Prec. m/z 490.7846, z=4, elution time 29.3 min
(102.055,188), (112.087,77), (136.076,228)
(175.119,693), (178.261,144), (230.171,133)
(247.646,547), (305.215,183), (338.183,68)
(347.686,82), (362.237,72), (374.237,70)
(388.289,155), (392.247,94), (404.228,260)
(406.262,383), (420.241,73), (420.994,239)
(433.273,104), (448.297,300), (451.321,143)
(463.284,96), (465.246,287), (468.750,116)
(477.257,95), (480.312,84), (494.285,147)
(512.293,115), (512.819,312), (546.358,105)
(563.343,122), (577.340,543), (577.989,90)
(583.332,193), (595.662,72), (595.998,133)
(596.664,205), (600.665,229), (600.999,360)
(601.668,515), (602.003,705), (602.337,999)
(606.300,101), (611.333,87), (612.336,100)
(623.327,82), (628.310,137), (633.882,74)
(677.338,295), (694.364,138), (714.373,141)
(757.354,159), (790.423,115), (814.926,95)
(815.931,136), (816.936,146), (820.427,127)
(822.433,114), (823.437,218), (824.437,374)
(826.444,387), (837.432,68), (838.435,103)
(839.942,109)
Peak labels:
175.119 → y1
494.285 → y3
247.646 → y3^2
623.327 → y4
694.364 → y5
347.686 → y5^2
404.228 → y6^2
468.750 → y7^2
392.247 → b1
463.284 → b2
448.297 → b3^2
512.819 → b4^2
577.340 → b5^2
633.882 → b6^2
477.257 → y3-NH3
606.300 → y4-NH3
677.338 → y5-NH3
790.423 → y6-NH3
102.055 → imm. E
112.087 → imm. R-NH3
136.076 → imm. Y
305.215 → whole tag
Hits: {"[TMTpro]-SAK[TMTpro]EEIAEYRR": 0.99}
PTMs: a TMTpro tag on the N-terminus and a TMTpro tag on K3 | Chemical formula: C73[13C]14H144N20[15N]4O26 | Monoisotopic mass: 1959.1035 Da | Intensity explained: 36% | Backbone bonds with an ion: 9 of 10 | Protein match: Neurofilament medium polypeptide (Nefm, P08553) | Residues: 310-320 | Neutral mass: 1959.109 Da
Likely co-fragmented peptide: [TMTpro]-C[Carbamidomethyl]YEMASHLR, 3+, precursor 490.91. Ions: y4 512.293, y5 583.332, b2 628.310, y6 714.373, b3 757.354

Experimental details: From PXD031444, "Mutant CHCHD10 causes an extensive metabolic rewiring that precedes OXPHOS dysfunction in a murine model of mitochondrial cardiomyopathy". The sample under study is from Mus musculus. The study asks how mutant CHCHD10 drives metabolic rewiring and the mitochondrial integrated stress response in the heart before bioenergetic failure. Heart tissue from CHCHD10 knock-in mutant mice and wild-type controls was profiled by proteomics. Digestion of the proteins employed trypsin. Instrument: Orbitrap Fusion Lumos; fragmentation: HCD.